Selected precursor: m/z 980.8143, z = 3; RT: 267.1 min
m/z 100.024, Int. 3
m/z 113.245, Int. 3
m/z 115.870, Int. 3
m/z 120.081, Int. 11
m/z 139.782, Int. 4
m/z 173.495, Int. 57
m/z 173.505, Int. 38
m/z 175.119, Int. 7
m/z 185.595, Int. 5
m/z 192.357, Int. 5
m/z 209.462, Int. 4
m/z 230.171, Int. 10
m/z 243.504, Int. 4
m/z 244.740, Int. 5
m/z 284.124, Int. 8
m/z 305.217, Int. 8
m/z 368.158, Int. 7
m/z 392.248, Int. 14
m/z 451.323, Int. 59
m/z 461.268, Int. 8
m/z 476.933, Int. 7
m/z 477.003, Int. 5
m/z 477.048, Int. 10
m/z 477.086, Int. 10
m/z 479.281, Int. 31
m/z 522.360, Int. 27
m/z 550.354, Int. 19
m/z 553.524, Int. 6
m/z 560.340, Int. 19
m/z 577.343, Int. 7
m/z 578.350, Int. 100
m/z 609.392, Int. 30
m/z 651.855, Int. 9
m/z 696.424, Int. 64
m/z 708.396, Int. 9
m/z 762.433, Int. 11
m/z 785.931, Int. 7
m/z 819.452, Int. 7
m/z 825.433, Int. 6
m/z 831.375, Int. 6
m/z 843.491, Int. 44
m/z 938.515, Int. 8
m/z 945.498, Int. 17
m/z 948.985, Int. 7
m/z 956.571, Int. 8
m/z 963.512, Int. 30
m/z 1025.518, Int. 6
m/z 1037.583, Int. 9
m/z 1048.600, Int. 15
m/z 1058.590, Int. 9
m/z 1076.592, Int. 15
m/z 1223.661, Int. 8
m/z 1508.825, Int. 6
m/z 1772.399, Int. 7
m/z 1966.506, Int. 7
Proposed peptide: [TMTpro]-SSVPSGGSLFGDDEDDDLFSSAK[TMTpro] (99%)
Mods: a TMTpro tag on the N-terminus and a TMTpro tag on K23 | Elemental formula: C114[13C]14H196N26[15N]4O48 | Mass error: +1.4 ppm | Intensity explained: 65% | Bond coverage: 14 of 22 | Stretches of unproven order: P4-S5, G7-S8, G11-D17
Fragment ions: imm F (120.081), cleaved tag (305.217), b1 (392.248), y1 (451.323), b2-H2O (461.268), b2 (479.281), y2 (522.360), a3 (550.354), b3-H2O (560.340), b3 (578.350), y3 (609.392), y4 (696.424), b5 (762.433), b6 (819.452), y5 (843.491), b8-H2O (945.498), y6 (956.571), b8 (963.512), a9 (1048.600), b9-H2O (1058.590), b9 (1076.592), b10 (1223.661)

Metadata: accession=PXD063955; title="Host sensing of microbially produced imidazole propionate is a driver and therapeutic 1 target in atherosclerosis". Sample organism: Mus musculus. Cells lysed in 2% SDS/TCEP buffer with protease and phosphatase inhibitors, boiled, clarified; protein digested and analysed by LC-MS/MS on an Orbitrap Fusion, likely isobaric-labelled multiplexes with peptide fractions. Enzyme used for proteolysis: trypsin. Tandem mass spectra were obtained on Orbitrap Fusion by means of HCD fragmentation.